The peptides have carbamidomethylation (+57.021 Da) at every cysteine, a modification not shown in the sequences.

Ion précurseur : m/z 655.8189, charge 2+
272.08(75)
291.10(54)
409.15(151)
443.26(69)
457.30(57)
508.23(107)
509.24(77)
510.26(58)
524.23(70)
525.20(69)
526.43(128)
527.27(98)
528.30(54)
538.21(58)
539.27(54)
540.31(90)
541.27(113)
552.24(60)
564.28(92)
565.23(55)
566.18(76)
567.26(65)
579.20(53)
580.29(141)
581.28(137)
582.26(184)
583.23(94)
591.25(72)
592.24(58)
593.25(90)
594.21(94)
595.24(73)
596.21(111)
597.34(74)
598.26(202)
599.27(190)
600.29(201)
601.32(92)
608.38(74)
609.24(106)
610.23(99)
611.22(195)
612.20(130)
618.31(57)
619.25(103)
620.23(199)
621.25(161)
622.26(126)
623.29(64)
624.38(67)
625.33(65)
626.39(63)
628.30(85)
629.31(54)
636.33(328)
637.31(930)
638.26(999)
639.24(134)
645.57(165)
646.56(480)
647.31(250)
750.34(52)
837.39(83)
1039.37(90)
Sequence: EESQSIEVHPR
Estimated confidence: 99%
PTMs: none
Elemental formula: C54H87N17O21
Monoisotopic mass: 1309.6262 Da
Backbone bonds with an ion: 7 of 10
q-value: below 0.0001
Measured neutral mass: 1309.623 Da
Order not shown by the fragments: E2-Q4, P10-R11
Peak assignments: y2 = 272.08, y3 = 409.15, b4-NH3 = 457.30, y4 = 508.23, y10²⁺ = 591.25, y5-H2O = 619.25, y5-NH3 = 620.23, y5 = 637.31, precursor-H2O²⁺ = 646.56, y6 = 750.34, y7 = 837.39, b9 = 1039.37

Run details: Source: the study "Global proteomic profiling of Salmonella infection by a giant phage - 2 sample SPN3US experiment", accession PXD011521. Digestion of the proteins employed trypsin. Run on LTQ Orbitrap Velos. Low-resolution MS/MS; allow 0.5 m/z on fragment masses.